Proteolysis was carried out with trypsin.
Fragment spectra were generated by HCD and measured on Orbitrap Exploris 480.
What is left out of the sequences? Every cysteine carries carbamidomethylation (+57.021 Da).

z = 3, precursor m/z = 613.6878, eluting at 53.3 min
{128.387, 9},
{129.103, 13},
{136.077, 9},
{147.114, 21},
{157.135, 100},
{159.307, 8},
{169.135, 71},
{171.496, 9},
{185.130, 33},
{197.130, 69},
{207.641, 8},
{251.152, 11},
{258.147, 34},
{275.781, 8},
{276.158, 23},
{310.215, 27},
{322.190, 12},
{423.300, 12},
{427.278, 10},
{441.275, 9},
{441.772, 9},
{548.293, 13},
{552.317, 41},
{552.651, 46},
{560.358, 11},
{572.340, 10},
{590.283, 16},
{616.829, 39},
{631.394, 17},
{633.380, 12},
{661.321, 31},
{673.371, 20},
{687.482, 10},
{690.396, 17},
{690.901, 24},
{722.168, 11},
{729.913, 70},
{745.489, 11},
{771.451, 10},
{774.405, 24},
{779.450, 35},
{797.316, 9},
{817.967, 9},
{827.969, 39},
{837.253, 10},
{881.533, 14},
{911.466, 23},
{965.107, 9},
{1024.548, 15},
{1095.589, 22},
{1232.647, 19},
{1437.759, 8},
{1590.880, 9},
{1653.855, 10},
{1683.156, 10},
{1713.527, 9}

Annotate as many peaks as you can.
157.135 (a2); 169.135 (int PV-CO); 729.913 (y13++); 197.130 (int PV); 552.651 (y15+++ isotope); 552.317 (y15+++); 827.969 (y15++); 616.829 (y11++); 779.450 (y14++); 258.147 (y2-H2O); 185.130 (b2); 661.321 (y6); 310.215 (int LPV); 774.405 (y7); 911.466 (y8); 276.158 (y2); 1095.589 (y10); 147.114 (y1); 673.371 (y12++); 1232.647 (y11); 631.394 (int PVLLHA); 590.283 (y5); 1024.548 (y9); 548.293 (y10++); 129.103 (y1-H2O); 322.190 (int LHA); 423.300 (int LPVL); 560.358 (int PVLLH); 251.152 (int LH)

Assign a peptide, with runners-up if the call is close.
ALPVLLHALHLAAQDEK
Posterior probability: 99%
Competing matches: none in contention